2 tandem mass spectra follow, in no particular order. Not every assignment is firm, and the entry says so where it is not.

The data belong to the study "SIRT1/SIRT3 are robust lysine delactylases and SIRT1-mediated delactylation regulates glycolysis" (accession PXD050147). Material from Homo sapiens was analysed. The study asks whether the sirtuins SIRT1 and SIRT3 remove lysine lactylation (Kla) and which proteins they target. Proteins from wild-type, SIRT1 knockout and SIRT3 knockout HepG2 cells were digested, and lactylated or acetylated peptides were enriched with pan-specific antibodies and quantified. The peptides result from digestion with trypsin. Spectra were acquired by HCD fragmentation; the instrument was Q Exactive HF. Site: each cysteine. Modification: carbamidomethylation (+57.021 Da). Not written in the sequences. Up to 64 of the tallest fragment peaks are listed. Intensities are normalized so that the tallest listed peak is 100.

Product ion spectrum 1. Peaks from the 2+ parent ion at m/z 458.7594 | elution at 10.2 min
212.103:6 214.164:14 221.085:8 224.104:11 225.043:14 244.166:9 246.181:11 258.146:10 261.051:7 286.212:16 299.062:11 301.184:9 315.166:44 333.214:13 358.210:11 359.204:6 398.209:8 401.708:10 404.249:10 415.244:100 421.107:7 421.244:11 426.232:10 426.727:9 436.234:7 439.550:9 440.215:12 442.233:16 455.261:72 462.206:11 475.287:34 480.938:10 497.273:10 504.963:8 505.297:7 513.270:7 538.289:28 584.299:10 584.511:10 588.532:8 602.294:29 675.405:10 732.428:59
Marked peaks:
246.181,y2 +VK
333.214,y3 +S
404.249,y4 +A
475.287,y5 +A
675.405,y6 +K(+72.02)
732.428,y7 +G
415.244,y8++ +P
442.233,b4
513.270,b5 +A
584.299,b6 +A
224.104,b3-H2O
258.146,internal-ASV
497.273,internal-PGK(+72.02)AA
Potential peptides:
#1 SPGK(+72.02)AASVK 0.90
Theoretical neutral mass: 915.5025 Da; Intensity explained: 42%; Species: Homo sapiens; Order taken from the database: V8-K9

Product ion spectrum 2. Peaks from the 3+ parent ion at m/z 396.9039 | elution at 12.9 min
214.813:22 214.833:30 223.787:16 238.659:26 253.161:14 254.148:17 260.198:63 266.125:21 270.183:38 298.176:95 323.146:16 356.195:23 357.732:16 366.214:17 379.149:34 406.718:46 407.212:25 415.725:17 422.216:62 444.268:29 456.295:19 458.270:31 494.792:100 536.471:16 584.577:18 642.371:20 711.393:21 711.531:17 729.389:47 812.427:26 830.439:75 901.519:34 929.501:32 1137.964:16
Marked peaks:
260.198,y2 +IK
366.214,y7++
444.268,y8++ +R
494.792,y9++ +T
458.270,b3 +K(+72.02)TR
729.389,b6 +PSS
830.439,b7 +T
415.725,b7++
929.501,b8 +V
356.195,b6-H2O++
812.427,b7-H2O
406.718,b7-H2O++
407.212,b7-NH3++
Potential peptides:
#1 K(+72.02)TRPSSTVIK 0.75